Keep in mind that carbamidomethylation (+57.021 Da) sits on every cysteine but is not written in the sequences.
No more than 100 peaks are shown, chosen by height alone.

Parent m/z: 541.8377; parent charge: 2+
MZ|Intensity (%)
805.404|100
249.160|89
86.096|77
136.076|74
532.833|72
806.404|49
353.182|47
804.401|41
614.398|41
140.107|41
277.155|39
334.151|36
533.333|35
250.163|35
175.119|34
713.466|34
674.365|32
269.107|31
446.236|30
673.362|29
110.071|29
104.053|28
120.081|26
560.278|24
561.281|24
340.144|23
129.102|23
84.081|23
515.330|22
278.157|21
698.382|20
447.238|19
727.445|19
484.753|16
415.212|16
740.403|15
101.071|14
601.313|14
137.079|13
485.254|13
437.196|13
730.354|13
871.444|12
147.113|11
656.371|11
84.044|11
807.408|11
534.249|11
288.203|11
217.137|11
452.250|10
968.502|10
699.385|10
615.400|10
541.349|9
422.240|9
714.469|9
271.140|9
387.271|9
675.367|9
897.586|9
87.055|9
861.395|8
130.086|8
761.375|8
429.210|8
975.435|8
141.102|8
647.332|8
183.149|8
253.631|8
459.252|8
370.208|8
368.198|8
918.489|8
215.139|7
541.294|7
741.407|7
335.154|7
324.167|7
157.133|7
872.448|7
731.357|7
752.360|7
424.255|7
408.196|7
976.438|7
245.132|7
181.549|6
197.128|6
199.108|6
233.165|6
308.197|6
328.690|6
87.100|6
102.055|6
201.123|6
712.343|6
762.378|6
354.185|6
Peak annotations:
* 84.044 = immonium Q-NH3
* 86.096 = immonium L/I
* 87.100 = immonium L/I iso1
* 101.071 = a1
* 175.119 = y1
* 288.203 = y2
* 353.182 = b3-NH3
* 354.185 = b3-NH3 iso1
* 370.208 = b3
* 387.271 = y3
* 452.250 = b4-NH3
* 515.330 = y4
* 532.833 = p-H2O^2
* 533.333 = p-H2O^2 iso1
* 614.398 = y5
* 615.400 = y5 iso1
* 713.466 = y6
* 714.469 = y6 iso1
* 897.586 = y7
Interpretation: QGK[Propionyl]VVQVIR
Estimated probability: 0.90
Also possible: none in contention
Mods: propionylation on K3
Elemental formula: C48H87N15O13
Monoisotopic mass: 1081.6608 Da
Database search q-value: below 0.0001
Protein match: Large ribosomal subunit protein uL24m (MRPL24, Q96A35)
Species: Homo sapiens
Neutral mass: 1081.661 Da
Residues whose order the peaks leave open: Q1-G2

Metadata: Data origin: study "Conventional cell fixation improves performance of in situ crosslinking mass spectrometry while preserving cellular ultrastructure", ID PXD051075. The study's record names Escherichia coli and Homo sapiens. Sample details: strain: A549; material: cells; treatment: no fixation; dose: 1 mM labeling reagent; time: 30 min labeling; medium: Ham's F-12K with 10% FBS. Proteins were digested with trypsin. Peptides were fragmented with HCD and the spectra were recorded on Orbitrap Eclipse.